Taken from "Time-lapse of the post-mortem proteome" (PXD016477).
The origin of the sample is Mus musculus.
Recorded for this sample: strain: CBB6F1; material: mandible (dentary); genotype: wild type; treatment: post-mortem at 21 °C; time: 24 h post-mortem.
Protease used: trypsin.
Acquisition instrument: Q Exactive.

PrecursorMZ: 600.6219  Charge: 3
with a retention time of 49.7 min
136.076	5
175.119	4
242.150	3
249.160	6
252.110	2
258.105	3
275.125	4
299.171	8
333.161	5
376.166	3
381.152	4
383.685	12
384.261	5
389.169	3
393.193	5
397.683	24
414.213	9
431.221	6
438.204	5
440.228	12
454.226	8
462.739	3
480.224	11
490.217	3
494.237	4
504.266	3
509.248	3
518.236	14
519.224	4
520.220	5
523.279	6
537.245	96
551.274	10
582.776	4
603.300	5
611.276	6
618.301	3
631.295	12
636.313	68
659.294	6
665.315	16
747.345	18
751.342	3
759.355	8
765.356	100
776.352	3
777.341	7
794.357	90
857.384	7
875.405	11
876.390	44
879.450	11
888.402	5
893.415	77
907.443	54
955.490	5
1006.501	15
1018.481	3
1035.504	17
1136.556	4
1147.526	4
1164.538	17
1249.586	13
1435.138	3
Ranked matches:
* YLHHNEIQEVGSSMR (confidence 99%)
Mods: none; Elemental formula: C76H118N24O25S; Calculated monoisotopic mass: 1798.8421 Da; Mass error: +1.0 ppm; Explained intensity: 85%; Taxon: Mus musculus; Cleavage: one end was not made by the enzyme; Order not shown by the fragments: Y1-H3, S13-M14
Peak identities:
immonium Y: 136.076
y1: 175.119
IQ internal: 242.150
a2: 249.160
HN internal: 252.110
HH internal: 275.125
b5++: 333.161
y3-NH3: 376.166
HNE internal: 381.152
b6-NH3++: 389.169
y3: 393.193
b6++: 397.683
b3: 414.213
y8-H2O++: 438.204
b7++: 454.226
y4: 480.224
HNEI internal: 494.237
b8-H2O++: 509.248
y5-NH3: 520.220
a4: 523.279
y5: 537.245
b4: 551.274
b9++: 582.776
y6-H2O: 618.301
y6: 636.313
b5: 665.315
y7-H2O: 747.345
y7: 765.356
b6-H2O: 776.352
b6: 794.357
y8-H2O: 875.405
y8-NH3: 876.390
a7: 879.450
y8: 893.415
b7: 907.443
y9: 1006.501
b8-NH3: 1018.481
b8: 1035.504
a9: 1136.556
b9-NH3: 1147.526
b9: 1164.538
y11: 1249.586